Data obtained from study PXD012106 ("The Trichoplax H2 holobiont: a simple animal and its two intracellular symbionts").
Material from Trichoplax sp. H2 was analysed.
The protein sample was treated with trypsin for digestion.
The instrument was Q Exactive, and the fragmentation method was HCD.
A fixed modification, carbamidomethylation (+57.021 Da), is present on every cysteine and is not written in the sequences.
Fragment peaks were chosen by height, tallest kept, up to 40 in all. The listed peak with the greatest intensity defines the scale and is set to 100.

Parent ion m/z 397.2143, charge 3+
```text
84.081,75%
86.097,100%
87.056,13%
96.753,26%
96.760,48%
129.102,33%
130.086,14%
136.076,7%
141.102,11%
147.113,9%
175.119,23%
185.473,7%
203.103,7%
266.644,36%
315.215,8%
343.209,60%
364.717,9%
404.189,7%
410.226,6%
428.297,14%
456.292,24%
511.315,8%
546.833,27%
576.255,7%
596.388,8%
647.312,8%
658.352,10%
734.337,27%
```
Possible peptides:
  RVSISDNRDK	99%
Calculated mass: 1188.6211 Da; Bonds covered: 5 of 9; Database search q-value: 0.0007; Protein match: Dolichyl-diphosphooligosaccharide--protein glycosyltransferase subunit 1 (TRIADDRAFT_56383, B3RXZ4); Protein positions: 51-60; Measured neutral mass: 1188.621 Da; Residues the ladder does not order: R1-S3, N7-D9
Peak labels: imm K-NH3 at 84.081; imm L/I at 86.097; imm N at 87.056; y(1)-H2O at 129.102; y(1)-NH3 at 130.086; y(1) at 147.113; y(4)++ at 266.644; a(3) at 315.215; b(3) at 343.209; a(4) at 428.297; b(4) at 456.292; y(5) at 647.312; b(6) at 658.352; y(6) at 734.337